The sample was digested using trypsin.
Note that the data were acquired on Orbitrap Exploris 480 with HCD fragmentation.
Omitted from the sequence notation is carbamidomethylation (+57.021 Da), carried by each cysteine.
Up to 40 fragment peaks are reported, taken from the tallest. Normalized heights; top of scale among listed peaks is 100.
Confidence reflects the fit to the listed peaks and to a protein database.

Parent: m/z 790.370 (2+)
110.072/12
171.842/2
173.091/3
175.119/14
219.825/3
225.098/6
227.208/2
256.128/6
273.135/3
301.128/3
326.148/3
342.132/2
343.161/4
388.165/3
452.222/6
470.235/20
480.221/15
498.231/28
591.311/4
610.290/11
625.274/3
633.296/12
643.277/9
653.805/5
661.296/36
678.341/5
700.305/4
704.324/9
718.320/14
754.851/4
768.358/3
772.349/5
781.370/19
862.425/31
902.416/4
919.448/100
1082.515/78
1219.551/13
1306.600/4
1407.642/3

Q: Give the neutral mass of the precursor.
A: The m/z less the proton mass (1.00728), all multiplied by 2, is 1578.725 Da.

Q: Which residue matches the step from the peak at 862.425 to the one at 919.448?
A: A gap of 57.023 fits glycine (G), residue mass 57.021.

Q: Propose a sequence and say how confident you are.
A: ATTSHYGPSSSSLER (near certain)

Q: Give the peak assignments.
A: H immonium (110.07); b2 (173.09); y1 (175.12); internal SH (225.10); b3-H2O (256.13); internal HY-CO (273.14); internal HY (301.13); internal TSH (326.15); b4-H2O (343.16); internal SHY (388.17); a5 (470.24); b5-H2O (480.22); b5 (498.23); y5 (591.31); y11++ (610.29); a6 (633.30); b6-H2O (643.28); y12++ (653.81); b6 (661.30); y6 (678.34); b7-H2O (700.31); y13++ (704.32); b7 (718.32); y14++ (754.85); prec-H2O++ (781.37); y8 (862.43); y9 (919.45); y10 (1082.52); y12 (1306.60); y13 (1407.64)

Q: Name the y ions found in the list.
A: y1, y5, y6, y8, y9, y10, y11, y12, y13 and y14.

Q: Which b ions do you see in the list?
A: b2, b5, b6 and b7.

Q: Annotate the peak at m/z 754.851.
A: The peak at m/z 754.851 is y14++: the last 14 residues (TTSHYGPSSSSLER), charge 2+.